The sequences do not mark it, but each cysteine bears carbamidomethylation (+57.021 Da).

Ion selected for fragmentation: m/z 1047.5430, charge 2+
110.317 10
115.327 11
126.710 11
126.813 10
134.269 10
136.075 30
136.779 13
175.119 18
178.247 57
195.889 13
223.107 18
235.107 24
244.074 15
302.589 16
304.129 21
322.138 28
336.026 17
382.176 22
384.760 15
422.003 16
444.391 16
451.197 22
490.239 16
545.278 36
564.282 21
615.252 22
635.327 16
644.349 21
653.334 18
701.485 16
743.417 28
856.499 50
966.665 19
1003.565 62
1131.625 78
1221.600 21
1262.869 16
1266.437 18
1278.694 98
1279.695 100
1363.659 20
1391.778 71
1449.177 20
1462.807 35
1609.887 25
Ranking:
1. AYSYFALFQFIVVNNAAR, 0.99
Modified residues: none
Molecular formula: C101H144N24O25
Monoisotopic mass: 2093.0734 Da
Intensity explained: 60%
Cleavages seen: 13 of 17
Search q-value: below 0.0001
Neutral mass: 2093.071 Da
Residues whose order the peaks leave open: A1-Y2, N14-A17
Peak labels: {"y1": 175.119, "y5": 545.278, "y6": 644.349, "y7": 743.417, "y8": 856.499, "y9": 1003.565, "y10": 1131.625, "y11": 1278.694, "y12": 1391.778, "y13": 1462.807, "y14": 1609.887, "b2": 235.107, "b3": 322.138, "b3-H2O": 304.129, "YFA internal": 382.176, "imm. Y": 136.075, "y11 isotope": 1279.695}

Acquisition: Origin (species): Prevotella intermedia ATCC 25611 = DSM 20706. The sample: strain: ATCC 25611. Proteins were digested with trypsin. Instrument for these spectra: Orbitrap Fusion Lumos.